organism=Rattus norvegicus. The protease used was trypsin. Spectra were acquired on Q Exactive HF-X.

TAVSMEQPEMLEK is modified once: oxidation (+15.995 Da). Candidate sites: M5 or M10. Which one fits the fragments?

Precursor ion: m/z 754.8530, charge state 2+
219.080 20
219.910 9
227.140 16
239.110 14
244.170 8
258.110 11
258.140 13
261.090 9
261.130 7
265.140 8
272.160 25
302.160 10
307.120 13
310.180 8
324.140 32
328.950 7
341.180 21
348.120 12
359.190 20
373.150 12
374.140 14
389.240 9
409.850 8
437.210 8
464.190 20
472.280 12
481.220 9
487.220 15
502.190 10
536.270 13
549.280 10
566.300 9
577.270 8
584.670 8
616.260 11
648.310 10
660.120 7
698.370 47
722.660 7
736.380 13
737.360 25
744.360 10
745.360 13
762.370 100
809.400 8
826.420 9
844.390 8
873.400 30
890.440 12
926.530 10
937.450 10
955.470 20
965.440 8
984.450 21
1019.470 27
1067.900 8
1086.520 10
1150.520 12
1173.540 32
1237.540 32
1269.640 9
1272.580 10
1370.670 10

The position is M10, as in TAVSMEQPEM[Oxidation]LEK. Localization to M10 is in line with y4+ at 536.270, y6+ at 762.370 and y8+ at 1019.470; localization to M5 is not.

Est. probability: 95%
Ion assignments:
389.240 y3+
536.270 y4+
762.370 y6+
890.440 y7+
1019.470 y8+
1150.520 y9+
1237.540 y10+
272.160 b3+
359.190 b4+
844.390 b8+
258.140 y2-H2O+
472.280 y4-CH4SO+
698.370 y6-CH4SO+
744.360 y6-H2O+
873.400 y7-NH3+
437.210 y7-NH3++
955.470 y8-CH4SO+
1086.520 y9-CH4SO+
1173.540 y10-CH4SO+
341.180 b4-H2O+
244.170 a3+
348.120 int(SME)
374.140 int(PEM[Oxidation])
487.220 int(PEM[Oxidation]L)
616.260 int(PEM[Oxidation]LE)